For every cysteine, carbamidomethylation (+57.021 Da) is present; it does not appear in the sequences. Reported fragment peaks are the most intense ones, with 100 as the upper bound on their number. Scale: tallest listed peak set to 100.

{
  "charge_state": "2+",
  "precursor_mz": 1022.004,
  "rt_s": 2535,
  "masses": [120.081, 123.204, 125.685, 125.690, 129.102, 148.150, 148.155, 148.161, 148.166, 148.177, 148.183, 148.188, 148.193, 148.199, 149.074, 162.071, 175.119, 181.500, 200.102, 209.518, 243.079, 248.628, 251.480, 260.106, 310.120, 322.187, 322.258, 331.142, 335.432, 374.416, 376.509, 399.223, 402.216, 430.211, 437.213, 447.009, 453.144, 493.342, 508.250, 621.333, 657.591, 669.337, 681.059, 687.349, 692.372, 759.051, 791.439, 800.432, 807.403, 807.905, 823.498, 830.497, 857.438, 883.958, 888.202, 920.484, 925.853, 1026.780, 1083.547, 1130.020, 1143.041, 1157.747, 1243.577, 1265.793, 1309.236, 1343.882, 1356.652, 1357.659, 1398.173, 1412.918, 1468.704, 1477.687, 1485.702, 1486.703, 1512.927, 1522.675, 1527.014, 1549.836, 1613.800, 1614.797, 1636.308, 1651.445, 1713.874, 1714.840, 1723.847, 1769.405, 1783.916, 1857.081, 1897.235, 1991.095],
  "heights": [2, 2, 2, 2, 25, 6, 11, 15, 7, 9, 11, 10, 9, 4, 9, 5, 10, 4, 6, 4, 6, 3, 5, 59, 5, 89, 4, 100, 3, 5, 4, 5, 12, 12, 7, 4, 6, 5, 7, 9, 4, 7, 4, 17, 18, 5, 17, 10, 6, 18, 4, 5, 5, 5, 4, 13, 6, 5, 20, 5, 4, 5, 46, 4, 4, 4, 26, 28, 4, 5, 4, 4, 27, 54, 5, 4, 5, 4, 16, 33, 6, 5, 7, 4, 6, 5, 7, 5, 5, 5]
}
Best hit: MQAVKEICYEVALADFR
Estimated confidence: very high, 99%
Could also be: none
Modifications: only the fixed ones; Chemical formula: C90H143N23O27S2; Explained intensity: 57%; From protein: Kinesin-like protein KIF1C (KIF1C, O43896); Residues: 749-765; Protein's organism: Homo sapiens
Explained peaks: 120.08: immonium F | 175.12: y1 | 200.10: int. QA | 243.08: b2-NH3 | 260.11: b2 | 322.19: y2 | 331.14: b3 | 402.22: a4 | 430.21: b4 | 437.21: y3 | 453.14: int. CYE | 508.25: y4 | 621.33: y5 | 669.34: b6-H2O | 687.35: b6 | 692.37: y6 | 791.44: y7 | 800.43: b7 | 807.40: y13++ | 920.48: y8 | 1083.55: y9 | 1243.58: y10 | 1356.65: y11 | 1357.66: y11 isotope | 1485.70: y12 | 1613.80: y13 | 1783.92: y15

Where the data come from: The sample was obtained from Homo sapiens. Experimental condition: material: purified recombinant KIF1C-GFP; treatment: none (KIF1C alone); salt: 150 mM NaCl. The peptides come from proteins digested with trypsin. The instrument used was Orbitrap Fusion.